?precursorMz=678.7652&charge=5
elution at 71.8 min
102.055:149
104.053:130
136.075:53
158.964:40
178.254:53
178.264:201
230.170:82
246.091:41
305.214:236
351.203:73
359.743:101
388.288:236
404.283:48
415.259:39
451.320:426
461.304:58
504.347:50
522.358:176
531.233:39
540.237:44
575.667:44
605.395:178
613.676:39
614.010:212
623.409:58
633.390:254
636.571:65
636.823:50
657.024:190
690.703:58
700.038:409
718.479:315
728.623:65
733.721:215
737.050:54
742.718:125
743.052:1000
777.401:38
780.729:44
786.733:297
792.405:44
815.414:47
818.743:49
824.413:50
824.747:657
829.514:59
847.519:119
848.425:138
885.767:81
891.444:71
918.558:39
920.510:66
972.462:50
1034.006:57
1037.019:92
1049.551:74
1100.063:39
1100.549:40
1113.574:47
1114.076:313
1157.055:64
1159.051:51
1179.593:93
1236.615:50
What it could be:
  [TMTpro]-VK[TMTpro]EMTERLEDEEEMNAELT[Dehydrated]AK[TMTpro]	fairly confident, 85%
PTMs: a TMTpro tag on the N-terminus, a TMTpro tag on K2, dehydration on T19 and a TMTpro tag on K21 | Monoisotopic mass: 3388.7676 Da | Precursor error: +6.5 ppm | Share of listed intensity explained: 68% | Cleavages seen: 13 of 20 | Precursor neutral mass: 3388.790 Da | Order taken from the database: K2-E9
Peak assignments:
102.055:149 imm E
104.053:130 imm M
136.075:53 unknown
158.964:40 unknown
178.254:53 unknown
178.264:201 unknown
230.170:82 unknown
246.091:41 internal-MN
305.214:236 tag ion
351.203:73 unknown
359.743:101 y4^2+
388.288:236 unknown
404.283:48 b1
415.259:39 y5-18^2+
451.320:426 y1
461.304:58 unknown
504.347:50 y2-18
522.358:176 y2
531.233:39 unknown
540.237:44 unknown
575.667:44 b9^3+
605.395:178 y3
613.676:39 unknown
614.010:212 b10^3+
623.409:58 unknown
633.390:254 unknown
636.571:65 unknown
636.823:50 unknown
657.024:190 b11^3+
690.703:58 unknown
700.038:409 b12^3+
718.479:315 y4
728.623:65 unknown
733.721:215 unknown
737.050:54 unknown
742.718:125 unknown
743.052:1000 b13^3+
777.401:38 unknown
780.729:44 unknown
786.733:297 b14^3+
792.405:44 unknown
815.414:47 unknown
818.743:49 unknown
824.413:50 unknown
824.747:657 b15^3+
829.514:59 y5-18
847.519:119 y5
848.425:138 b16^3+
885.767:81 unknown
891.444:71 b17^3+
918.558:39 y6
920.510:66 b10^2+
972.462:50 unknown
1034.006:57 unknown
1037.019:92 unknown
1049.551:74 b12^2+
1100.063:39 unknown
1100.549:40 unknown
1113.574:47 unknown
1114.076:313 b13^2+
1157.055:64 unknown
1159.051:51 unknown
1179.593:93 b14^2+
1236.615:50 b15^2+

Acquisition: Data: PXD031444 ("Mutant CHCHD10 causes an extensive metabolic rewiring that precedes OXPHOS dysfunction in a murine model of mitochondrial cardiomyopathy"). This sample is of Mus musculus origin. Proteolysis was carried out with trypsin. Tandem mass spectra were obtained on Orbitrap Fusion Lumos by means of HCD fragmentation.